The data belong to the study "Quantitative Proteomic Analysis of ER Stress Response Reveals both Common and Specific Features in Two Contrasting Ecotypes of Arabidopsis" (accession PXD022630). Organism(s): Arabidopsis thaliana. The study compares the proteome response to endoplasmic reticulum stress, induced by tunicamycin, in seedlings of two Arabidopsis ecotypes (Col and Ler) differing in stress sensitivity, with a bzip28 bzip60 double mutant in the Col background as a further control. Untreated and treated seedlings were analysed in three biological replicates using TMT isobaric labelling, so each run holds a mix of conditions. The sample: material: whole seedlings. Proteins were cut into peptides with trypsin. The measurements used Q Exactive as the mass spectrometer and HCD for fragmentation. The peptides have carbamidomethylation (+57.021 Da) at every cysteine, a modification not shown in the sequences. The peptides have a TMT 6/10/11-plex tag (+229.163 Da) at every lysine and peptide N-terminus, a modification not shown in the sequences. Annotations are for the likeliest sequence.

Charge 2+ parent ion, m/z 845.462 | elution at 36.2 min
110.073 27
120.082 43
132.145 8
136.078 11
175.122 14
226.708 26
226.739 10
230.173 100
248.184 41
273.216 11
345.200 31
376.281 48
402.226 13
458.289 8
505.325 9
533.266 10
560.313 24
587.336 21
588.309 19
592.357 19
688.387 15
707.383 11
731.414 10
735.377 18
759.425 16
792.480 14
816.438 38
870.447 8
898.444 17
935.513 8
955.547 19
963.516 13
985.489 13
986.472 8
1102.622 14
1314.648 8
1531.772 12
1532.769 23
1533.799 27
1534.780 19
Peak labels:
| m/z | ion |
|---|---|
| 376.281 | y1 |
| 505.325 | y2 |
| 592.357 | y3 |
| 792.480 | y5 |
| 955.547 | y6 |
| 1102.622 | y7 |
| 345.200 | b1 |
| 402.226 | b2 |
| 588.309 | b3 |
| 735.377 | b4 |
| 898.444 | b5 |
| 985.489 | b6 |
| 1314.648 | b9 |
| 560.313 | a3 |
| 707.383 | a4 |
| 870.447 | a5 |
| 120.082 | immonium F |
| 136.078 | immonium Y |
| 230.173 | whole tag |
Candidates, best first:
1) N[Deamidated]GWFYSLSEK | 99%
Theoretical neutral mass: 1688.8816 Da
Observed mass: 1688.909 Da
Residues the ladder does not order: none